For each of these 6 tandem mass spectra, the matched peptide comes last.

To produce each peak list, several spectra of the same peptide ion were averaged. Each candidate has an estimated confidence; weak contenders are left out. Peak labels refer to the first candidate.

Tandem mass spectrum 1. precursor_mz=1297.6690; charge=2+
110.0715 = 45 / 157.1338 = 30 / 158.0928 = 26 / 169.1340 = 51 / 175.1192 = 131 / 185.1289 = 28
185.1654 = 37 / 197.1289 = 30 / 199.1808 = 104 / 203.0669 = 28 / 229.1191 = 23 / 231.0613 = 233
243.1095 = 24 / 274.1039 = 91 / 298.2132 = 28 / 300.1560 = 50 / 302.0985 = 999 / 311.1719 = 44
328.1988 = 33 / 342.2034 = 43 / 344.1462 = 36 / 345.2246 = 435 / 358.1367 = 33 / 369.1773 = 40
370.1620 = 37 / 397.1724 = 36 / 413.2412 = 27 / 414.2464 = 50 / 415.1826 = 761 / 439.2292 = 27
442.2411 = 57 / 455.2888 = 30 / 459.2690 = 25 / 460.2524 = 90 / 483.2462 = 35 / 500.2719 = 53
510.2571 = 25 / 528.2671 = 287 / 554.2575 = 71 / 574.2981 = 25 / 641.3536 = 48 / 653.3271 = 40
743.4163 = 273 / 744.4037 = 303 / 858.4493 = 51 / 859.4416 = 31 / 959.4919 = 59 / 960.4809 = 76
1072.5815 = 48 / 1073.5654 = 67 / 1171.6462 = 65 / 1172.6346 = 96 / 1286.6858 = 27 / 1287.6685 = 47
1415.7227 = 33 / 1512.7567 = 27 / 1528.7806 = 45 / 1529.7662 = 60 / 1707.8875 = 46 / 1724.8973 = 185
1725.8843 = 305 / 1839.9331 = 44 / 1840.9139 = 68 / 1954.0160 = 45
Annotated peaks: 175.1192 -> y1 +R; 345.2246 -> y3 +GI; 460.2524 -> y4 +N[Deamidated]; 574.2981 -> y5 +N; 744.4037 -> y7 +GL; 859.4416 -> y8 +D; 960.4809 -> y9 +T; 1073.5654 -> y10 +I; 1172.6346 -> y11 +V; 1287.6685 -> y12 +D; 1415.7227 -> y13 +Q; 1529.7662 -> y14 +N; 1725.8843 -> y16 +PV; 1840.9139 -> y17 +D; 1954.0160 -> y18 +L; 231.0613 -> b2 +DD; 302.0985 -> b3 +A; 415.1826 -> b4 +I; 528.2671 -> b5 +I; 641.3536 -> b6 +I; 158.0928 -> y1-17; 328.1988 -> y3-17; 442.2411 -> y4-18; 1512.7567 -> y14-17; 1707.8875 -> y16-18; 397.1724 -> b4-18; 510.2571 -> b5-18; 203.0669 -> a2; 274.1039 -> a3; 500.2719 -> a5; 157.1338 -> int(AI-28); 169.1340 -> int(PV-28); 185.1289 -> int(AI); 197.1289 -> int(PV); 229.1191 -> int(LD); 243.1095 -> int(NQ); 298.2132 -> int(AII); 300.1560 -> int(DAI); 311.1719 -> int(PVN); 342.2034 -> int(ILD); 358.1367 -> int(NQD); 413.2412 -> int(DAII); 439.2292 -> int(PVNQ); 455.2888 -> int(IILD); 554.2575 -> int(PVNQD); 653.3271 -> int(PVNQDV)
Top hit: DDAIIILDPVNQDVITDGLNN[Deamidated]GIR
Estimated confidence: 0.95
Modified residues: deamidation on N21; Bonds covered: 19 of 23; Species: Escherichia coli

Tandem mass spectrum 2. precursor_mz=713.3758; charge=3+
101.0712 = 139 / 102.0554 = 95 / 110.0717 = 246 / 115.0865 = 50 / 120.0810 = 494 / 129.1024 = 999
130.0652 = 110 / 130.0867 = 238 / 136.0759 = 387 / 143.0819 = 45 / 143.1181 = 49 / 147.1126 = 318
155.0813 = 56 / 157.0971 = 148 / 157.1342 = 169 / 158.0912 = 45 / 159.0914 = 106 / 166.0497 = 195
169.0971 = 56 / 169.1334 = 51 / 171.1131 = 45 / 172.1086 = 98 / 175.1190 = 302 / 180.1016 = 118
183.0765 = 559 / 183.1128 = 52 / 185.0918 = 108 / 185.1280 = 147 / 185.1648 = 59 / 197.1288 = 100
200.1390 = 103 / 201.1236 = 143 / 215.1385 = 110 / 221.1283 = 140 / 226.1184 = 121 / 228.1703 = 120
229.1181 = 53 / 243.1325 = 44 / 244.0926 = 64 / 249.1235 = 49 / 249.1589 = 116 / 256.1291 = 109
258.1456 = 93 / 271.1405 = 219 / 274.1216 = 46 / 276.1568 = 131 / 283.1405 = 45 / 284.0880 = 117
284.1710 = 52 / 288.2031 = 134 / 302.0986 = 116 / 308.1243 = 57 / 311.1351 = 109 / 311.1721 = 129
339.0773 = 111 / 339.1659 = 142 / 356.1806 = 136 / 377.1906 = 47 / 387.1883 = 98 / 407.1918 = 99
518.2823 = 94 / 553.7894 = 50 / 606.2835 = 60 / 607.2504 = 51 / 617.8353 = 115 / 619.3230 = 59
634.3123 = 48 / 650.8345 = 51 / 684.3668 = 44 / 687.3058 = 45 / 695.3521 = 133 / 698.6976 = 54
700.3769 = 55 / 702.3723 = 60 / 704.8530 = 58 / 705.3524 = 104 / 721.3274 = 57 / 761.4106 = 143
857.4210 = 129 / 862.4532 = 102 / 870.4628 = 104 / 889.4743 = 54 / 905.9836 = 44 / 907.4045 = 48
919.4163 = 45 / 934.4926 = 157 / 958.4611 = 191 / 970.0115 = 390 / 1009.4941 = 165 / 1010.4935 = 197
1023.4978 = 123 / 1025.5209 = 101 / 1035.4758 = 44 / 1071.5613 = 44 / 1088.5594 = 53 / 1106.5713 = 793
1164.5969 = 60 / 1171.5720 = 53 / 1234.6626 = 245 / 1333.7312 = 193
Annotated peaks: 147.1126 -> y1 +K; 276.1568 -> y2 +E; 518.2823 -> y4 +LE; 619.3230 -> y5 +T; 761.4106 -> y7 +AA; 862.4532 -> y8 +T; 1106.5713 -> y10 +PF; 553.7894 -> y10^2+; 1234.6626 -> y11 +K; 617.8353 -> y11^2+; 1333.7312 -> y12 +V; 870.4628 -> y16^2+; 905.9836 -> y17^2+ +A; 934.4926 -> y18^2+ +G; 970.0115 -> y19^2+ +A; 271.1405 -> b3 +AQA; 129.1024 -> y1-18; 130.0867 -> y1-17; 258.1456 -> y2-18; 130.0652 -> y2-17^2+; 387.1883 -> y3-18; 1088.5594 -> y10-18; 1025.5209 -> y20-17^2+; 183.0765 -> b2-17; 311.1351 -> b4-17; 172.1086 -> a2; 115.0865 -> int(AA-28); 143.0819 -> int(AA); 197.1288 -> int(TL-18); 215.1385 -> int(TL); 221.1283 -> int(FT-28); 228.1703 -> int(VK); 243.1325 -> int(LE); 249.1235 -> int(FT); 308.1243 -> int(SGY); 407.1918 -> int(SGYV); 101.0712 -> immonium Q; 102.0554 -> immonium E; 120.0810 -> immonium F; 136.0759 -> immonium Y
Top hit: AQAGASGYVVKPFTAATLEEK
Estimated confidence: 0.99
Modified residues: none; Bonds covered: 13 of 20; Species: Escherichia coli

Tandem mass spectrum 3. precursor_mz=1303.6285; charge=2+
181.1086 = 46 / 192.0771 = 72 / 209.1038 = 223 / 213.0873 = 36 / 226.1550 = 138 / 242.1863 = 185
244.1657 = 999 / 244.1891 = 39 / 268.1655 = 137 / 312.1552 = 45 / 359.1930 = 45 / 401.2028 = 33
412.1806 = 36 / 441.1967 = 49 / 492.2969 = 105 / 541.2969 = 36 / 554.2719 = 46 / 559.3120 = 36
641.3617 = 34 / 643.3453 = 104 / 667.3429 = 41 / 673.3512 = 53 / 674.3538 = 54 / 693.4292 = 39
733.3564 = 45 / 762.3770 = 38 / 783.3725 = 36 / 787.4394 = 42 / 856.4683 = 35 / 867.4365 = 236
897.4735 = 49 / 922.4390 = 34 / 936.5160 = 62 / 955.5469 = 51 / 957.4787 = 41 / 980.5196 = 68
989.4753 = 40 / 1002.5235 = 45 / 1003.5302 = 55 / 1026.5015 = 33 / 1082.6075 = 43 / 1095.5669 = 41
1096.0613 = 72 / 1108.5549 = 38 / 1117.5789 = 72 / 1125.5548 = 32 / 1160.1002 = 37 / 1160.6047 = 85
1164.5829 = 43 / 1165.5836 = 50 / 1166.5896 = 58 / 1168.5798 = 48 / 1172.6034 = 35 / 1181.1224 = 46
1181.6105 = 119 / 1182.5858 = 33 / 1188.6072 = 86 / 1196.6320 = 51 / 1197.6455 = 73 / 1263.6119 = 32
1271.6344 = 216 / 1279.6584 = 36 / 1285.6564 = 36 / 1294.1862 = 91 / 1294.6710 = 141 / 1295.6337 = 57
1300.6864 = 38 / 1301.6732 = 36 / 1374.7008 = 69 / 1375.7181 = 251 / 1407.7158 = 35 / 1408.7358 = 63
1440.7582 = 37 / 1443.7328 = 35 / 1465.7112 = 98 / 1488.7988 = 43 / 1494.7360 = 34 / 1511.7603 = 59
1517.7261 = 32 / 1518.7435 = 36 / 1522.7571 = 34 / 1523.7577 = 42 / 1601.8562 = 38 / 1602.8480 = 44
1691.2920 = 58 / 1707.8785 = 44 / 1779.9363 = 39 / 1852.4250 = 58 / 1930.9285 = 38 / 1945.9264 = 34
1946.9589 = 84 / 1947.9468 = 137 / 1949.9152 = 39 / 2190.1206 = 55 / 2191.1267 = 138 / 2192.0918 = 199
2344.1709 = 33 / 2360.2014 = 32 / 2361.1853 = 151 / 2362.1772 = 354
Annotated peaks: 492.2969 -> y4; 867.4365 -> y7 +PYD; 980.5196 -> y8 +L; 1117.5789 -> y9 +H; 1188.6072 -> y10 +A; 1374.7008 -> y11 +W; 1511.7603 -> y12 +H; 989.4753 -> y16^2+; 401.2028 -> b4; 1494.7360 -> y12-17; 957.4787 -> y16-64^2+; 1271.6344 -> precursor-64^2+
Top hit: AVETIDFM[Oxidation]TAHWAHLPYDFLGR
Estimated confidence: 0.90
Modified residues: oxidation on M8; Bonds covered: 9 of 21; Species: Escherichia coli

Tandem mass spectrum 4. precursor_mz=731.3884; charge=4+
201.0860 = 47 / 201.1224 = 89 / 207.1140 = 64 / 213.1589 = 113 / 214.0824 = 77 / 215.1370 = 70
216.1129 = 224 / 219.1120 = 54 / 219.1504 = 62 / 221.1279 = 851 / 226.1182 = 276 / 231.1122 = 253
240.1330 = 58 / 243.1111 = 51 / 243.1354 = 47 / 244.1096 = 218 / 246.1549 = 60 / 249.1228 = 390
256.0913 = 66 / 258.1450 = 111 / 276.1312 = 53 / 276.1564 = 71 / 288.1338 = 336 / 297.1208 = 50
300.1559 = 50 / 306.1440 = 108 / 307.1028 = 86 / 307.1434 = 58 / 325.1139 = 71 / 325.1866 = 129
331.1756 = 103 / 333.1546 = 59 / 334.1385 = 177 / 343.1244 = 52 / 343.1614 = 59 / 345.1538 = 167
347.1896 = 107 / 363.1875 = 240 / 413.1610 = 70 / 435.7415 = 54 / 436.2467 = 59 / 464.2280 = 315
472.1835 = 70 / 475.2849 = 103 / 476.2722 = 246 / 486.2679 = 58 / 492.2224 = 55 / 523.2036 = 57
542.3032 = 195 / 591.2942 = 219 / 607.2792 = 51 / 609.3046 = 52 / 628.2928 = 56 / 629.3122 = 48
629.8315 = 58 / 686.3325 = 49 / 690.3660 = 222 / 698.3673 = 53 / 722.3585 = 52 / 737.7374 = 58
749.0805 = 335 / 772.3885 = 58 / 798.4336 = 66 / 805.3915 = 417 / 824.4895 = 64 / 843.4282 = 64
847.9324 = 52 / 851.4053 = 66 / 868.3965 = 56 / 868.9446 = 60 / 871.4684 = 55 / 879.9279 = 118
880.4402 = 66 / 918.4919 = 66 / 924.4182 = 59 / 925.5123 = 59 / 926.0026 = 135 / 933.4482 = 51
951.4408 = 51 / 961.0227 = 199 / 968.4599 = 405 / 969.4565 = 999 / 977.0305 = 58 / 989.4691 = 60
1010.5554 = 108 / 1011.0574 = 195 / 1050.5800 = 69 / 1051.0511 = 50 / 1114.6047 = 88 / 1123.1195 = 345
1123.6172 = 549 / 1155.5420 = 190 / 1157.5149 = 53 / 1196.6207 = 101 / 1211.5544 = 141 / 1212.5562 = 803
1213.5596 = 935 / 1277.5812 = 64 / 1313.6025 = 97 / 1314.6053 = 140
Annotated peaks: 276.1564 -> y2 +EK; 347.1896 -> y3 +A; 475.2849 -> y4 +K; 1196.6207 -> y10; 868.9446 -> y15^2+; 925.5123 -> y16^2+ +L; 961.0227 -> y17^2+ +A; 1010.5554 -> y18^2+ +V; 1123.1195 -> y20^2+ +PQ; 749.0805 -> y20^3+; 300.1559 -> b3 +AVE; 258.1450 -> y2-18; 1114.6047 -> y20-17^2+; 1011.0574 -> y18^2+ isotope; 1123.6172 -> y20^2+ isotope
Top hit: AVEGSSFPQVALLVRGDHELNEVKAEK
Estimated confidence: 0.90
Modified residues: none; Bonds covered: 10 of 26; Species: Escherichia coli

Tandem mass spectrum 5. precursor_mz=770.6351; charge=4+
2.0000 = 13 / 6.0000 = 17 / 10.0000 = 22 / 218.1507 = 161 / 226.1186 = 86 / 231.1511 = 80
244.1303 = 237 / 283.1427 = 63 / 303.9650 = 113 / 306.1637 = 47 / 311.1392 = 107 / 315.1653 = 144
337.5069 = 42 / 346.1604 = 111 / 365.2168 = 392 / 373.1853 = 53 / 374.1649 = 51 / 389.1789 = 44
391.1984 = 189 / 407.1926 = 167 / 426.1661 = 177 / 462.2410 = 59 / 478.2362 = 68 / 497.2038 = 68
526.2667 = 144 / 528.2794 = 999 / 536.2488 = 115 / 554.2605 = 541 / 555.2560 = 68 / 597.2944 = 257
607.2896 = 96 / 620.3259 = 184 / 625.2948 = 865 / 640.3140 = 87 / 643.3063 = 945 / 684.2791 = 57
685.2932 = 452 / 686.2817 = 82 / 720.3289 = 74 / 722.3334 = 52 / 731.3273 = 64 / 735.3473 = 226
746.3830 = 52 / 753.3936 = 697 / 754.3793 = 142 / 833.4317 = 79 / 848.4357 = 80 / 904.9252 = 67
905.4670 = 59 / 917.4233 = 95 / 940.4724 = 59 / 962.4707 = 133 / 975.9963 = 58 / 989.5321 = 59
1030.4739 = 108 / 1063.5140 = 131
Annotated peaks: 620.3259 -> y5; 735.3473 -> y6 +D; 848.4357 -> y7 +L; 962.4707 -> y8 +N; 1063.5140 -> y9 +T; 904.9252 -> y16^2+; 940.4724 -> y17^2+ +A; 975.9963 -> y18^2+ +A; 917.4233 -> b10; 1030.4739 -> b11 +L; 731.3273 -> b8-18
Top hit: ATGTSEMAPALVAAFGGKENITNLDAC[Carbamidomethyl]ITR
Estimated confidence: 0.90
Modified residues: carbamidomethylation on C27; Bonds covered: 10 of 29; Species: Escherichia coli

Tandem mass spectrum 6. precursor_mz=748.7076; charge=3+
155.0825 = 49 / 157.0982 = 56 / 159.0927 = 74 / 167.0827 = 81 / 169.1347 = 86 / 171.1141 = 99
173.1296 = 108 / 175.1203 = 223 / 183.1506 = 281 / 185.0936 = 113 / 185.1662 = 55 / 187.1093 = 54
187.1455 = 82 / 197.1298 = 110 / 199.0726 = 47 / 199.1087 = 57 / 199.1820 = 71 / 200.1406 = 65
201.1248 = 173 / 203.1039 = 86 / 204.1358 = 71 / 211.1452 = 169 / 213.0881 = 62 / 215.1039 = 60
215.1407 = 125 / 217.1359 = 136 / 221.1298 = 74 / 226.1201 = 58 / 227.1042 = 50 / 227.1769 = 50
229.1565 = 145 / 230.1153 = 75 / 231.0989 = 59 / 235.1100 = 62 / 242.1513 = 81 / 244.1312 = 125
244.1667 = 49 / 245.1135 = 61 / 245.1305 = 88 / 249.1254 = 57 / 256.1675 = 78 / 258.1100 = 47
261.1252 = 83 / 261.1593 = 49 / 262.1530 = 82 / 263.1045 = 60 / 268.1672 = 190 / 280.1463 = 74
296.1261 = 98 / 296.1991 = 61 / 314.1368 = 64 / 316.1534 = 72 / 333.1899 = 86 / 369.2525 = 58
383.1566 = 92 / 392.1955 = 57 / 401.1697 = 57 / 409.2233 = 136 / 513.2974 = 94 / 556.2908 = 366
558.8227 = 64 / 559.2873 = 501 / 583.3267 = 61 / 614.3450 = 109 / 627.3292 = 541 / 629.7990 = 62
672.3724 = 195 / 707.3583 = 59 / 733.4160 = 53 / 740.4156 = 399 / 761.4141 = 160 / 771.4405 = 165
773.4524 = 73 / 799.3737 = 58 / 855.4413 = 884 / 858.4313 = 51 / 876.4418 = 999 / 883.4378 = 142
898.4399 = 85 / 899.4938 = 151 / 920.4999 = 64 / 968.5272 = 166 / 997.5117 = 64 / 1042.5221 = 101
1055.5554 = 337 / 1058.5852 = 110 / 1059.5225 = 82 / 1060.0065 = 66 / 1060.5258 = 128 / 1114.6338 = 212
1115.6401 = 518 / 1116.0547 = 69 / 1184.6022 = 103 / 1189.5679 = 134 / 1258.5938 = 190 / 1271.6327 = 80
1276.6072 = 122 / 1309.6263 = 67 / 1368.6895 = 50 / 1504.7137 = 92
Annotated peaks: 175.1203 -> y1 +R; 262.1530 -> y2 +S; 409.2233 -> y3 +F; 556.2908 -> y4 +F; 627.3292 -> y5 +A; 740.4156 -> y6 +I; 855.4413 -> y7 +D; 968.5272 -> y8 +I; 1055.5554 -> y9 +S; 1184.6022 -> y10 +E; 1271.6327 -> y11 +S; 1368.6895 -> y12 +P; 513.2974 -> b4; 614.3450 -> b5 +T; 761.4141 -> b6 +F; 876.4418 -> b7 +D; 1060.5258 -> b9 +PS; 1189.5679 -> b10 +E; 1276.6072 -> b11 +S; 1504.7137 -> b13 +ID; 392.1955 -> y3-17; 858.4313 -> b7-18; 1042.5221 -> b9-18; 1258.5938 -> b11-18; 629.7990 -> b11-18^2+; 733.4160 -> a6; 157.0982 -> int(PS-28); 167.0827 -> int(PS-18); 173.1296 -> int(SI-28); 185.0936 -> int(PS); 201.1248 -> int(SI); 213.0881 -> int(DP); 221.1298 -> int(TF-28); 235.1100 -> int(FS); 249.1254 -> int(TF); 263.1045 -> int(FD); 296.1261 -> int(PSE-18); 314.1368 -> int(PSE); 316.1534 -> int(SID); 401.1697 -> int(PSES); 159.0927 -> immonium W
Top hit: ARVWTFDPSESIDIAFFSR
Estimated confidence: 0.99
Modified residues: none; Bonds covered: 15 of 18; Species: Escherichia coli

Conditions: The sample originates from Escherichia coli. Frag. method: HCD.